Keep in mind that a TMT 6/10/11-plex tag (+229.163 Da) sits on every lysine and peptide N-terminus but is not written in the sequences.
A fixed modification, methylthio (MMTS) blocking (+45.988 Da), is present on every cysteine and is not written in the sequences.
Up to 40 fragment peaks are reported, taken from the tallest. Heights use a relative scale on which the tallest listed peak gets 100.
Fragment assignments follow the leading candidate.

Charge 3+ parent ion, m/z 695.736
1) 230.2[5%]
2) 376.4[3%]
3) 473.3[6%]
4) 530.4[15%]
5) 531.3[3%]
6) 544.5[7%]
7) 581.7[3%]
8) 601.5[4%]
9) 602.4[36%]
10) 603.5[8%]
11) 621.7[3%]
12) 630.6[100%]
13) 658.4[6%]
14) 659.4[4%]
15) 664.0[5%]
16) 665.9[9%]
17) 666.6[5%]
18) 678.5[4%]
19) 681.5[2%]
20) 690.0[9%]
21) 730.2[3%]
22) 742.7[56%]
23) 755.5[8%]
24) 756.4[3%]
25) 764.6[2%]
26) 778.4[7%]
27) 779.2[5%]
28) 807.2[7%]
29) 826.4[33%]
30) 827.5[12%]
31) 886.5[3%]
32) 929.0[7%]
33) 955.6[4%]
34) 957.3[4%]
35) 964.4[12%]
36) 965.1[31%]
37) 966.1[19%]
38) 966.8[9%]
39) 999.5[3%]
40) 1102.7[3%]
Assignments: 630.6 -> b9 2+, 742.7 -> y12 2+, 602.4 -> b4, 826.4 -> y7, 530.4 -> y3, 827.5 -> y7 iso1, 665.9 -> b10 2+, 690.0 -> precursor-H2O 3+, 603.5 -> b4 iso1, 755.5 -> y6, 807.2 -> b14 2+, 544.5 -> b7 2+, 778.4 -> b13 2+, 473.3 -> y2, 678.5 -> y10 2+, 601.5 -> y4, 756.4 -> y6 iso1, 376.4 -> y1, 730.2 -> b6, 531.3 -> y3 iso1, 681.5 -> y5-NH3
Match: SGLDGAKGDAGPAGPK [near certain]
Modified residues: only the fixed ones | Formula: C82[13C]12H156N21[15N]3O28 | Matched intensity: 72% | Bond coverage: 9 of 15 | Source protein: Collagen alpha-1(I) chain (COL1A1, P02452) | Protein positions: 271-286 | Precursor neutral mass: 2084.186 Da

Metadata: Organism(s): Homo sapiens. Peptides were generated by digestion with trypsin. The instrument was Orbitrap Fusion Lumos, and the fragmentation method was CID. Low-resolution MS/MS; allow 0.5 m/z on fragment masses.